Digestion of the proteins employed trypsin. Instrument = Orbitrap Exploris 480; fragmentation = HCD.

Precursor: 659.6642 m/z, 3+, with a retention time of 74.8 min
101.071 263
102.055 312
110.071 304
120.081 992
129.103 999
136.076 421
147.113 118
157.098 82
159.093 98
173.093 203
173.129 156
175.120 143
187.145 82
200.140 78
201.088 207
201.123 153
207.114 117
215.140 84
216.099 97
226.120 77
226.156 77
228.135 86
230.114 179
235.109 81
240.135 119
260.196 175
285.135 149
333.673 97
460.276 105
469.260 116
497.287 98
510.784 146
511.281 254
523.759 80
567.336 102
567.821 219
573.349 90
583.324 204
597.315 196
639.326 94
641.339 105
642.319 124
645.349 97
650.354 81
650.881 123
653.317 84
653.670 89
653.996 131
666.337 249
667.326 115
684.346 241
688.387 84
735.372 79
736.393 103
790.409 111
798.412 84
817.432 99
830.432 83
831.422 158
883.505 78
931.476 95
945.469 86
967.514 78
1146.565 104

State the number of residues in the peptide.
Peptide length = 17 residues.

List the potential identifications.
#1 HFLAQSFNTNEDIAEKL: 99%

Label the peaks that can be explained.
immonium Q (101.071), immonium E (102.055), immonium H (110.071), immonium F (120.081), y2 (260.196), b2 (285.135), b6-H2O++ (333.673), y4 (460.276), b4 (469.260), b9++ (523.759), b5 (597.315), precursor-NH3+++ (653.996), b6-H2O (666.337), b6-NH3 (667.326), b6 (684.346), y6 (688.387), y7 (817.432), b7 (831.422), y8 (931.476), b8 (945.469), y10 (1146.565)

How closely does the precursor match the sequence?
A theoretical m/z of 659.6619 puts the error at +3.4 ppm.

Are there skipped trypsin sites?
1 found, after K16.